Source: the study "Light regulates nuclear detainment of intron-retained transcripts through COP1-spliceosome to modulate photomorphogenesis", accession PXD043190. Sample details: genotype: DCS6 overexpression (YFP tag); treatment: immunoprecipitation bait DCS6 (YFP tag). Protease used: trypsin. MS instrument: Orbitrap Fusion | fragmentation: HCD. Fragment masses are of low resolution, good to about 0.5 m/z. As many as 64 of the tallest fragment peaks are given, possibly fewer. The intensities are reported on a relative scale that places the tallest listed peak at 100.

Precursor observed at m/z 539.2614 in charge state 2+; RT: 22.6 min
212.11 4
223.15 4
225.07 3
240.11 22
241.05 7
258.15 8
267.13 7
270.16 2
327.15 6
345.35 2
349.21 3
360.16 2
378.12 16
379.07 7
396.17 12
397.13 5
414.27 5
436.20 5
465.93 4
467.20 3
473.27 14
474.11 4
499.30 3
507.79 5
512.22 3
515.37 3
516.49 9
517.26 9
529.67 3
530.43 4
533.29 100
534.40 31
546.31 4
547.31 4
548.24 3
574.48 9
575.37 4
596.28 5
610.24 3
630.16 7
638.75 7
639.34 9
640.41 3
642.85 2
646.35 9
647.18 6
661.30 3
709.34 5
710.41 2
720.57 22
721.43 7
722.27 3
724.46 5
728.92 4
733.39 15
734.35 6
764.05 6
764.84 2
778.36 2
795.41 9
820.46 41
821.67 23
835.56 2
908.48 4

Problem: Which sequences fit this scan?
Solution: EQSSLPSSSR
Estimated probability: 99%

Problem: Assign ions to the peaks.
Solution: 349.21 [y3+] | 436.20 [y4+] | 533.29 [y5+] | 646.35 [y6+] | 733.39 [y7+] | 820.46 [y8+] | 258.15 [b2+] | 515.37 [y5-H2O+] | 240.11 [b2-H2O+] | 327.15 [b3-H2O+] | 414.27 [b4-H2O+] | 517.26 [a5+] | 534.40 [y5+ isotope] | 734.35 [y7+ isotope]

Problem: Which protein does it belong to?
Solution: Trihelix transcription factor GTL1 (GTL1, Q9C882), residues 426 to 435 (other genes whose proteins hold it: 3).

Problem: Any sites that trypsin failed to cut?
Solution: None were missed.

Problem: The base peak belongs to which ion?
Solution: The annotation at m/z 533.29 is y5+, which stands for the last 5 residues (PSSSR), charge 1+.

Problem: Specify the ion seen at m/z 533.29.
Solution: The ion at m/z 533.29 is y5+, corresponding to the last 5 residues (PSSSR), charge 1+.